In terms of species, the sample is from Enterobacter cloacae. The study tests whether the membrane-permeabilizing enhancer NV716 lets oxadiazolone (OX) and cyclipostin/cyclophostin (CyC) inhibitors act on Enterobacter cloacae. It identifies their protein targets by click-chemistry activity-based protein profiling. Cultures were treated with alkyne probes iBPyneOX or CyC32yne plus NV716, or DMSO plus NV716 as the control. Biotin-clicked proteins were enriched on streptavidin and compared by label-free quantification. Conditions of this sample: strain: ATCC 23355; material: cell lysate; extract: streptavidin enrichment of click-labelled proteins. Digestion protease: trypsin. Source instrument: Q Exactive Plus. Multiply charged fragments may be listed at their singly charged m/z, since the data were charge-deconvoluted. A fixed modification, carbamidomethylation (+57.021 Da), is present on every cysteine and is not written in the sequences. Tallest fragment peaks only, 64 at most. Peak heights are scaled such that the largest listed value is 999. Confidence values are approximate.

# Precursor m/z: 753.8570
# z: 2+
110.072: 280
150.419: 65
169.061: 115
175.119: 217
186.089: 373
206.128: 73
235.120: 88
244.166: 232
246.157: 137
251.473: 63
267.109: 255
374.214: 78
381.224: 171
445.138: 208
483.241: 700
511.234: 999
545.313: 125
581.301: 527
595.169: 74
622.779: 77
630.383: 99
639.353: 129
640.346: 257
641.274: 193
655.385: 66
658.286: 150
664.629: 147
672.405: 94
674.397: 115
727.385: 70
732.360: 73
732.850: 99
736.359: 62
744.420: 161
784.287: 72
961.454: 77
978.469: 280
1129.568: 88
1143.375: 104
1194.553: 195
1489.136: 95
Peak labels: 175.119 y1, 246.157 y2, 374.214 y3, 545.313 y4, 744.420 y6, 978.469 y8, 186.089 b2, 727.385 y6-NH3, 961.454 y8-NH3, 1129.568 y10-CH4SO, 169.061 b2-NH3, 511.234 b5-H2O, 622.779 b11-NH3++, 658.286 b12-NH3++
Candidate: GQQSQSM(+15.99)AQK(+43.01)QAR (confidence 90%)
Modified residues: oxidation on M7 and carbamylation on K10; Chemical formula: C57H99N23O23S; Mass error: -0.7 ppm; Cleavages seen: 7 of 12; Protein match: ATP-binding protein Uup (uup, A0A7H8UID7); Protein's organism: Enterobacter cloacae; Measured neutral mass: 1505.699 Da; Order not shown by the fragments: G1-Q2, Q3-Q5, S6-M7, A8-Q9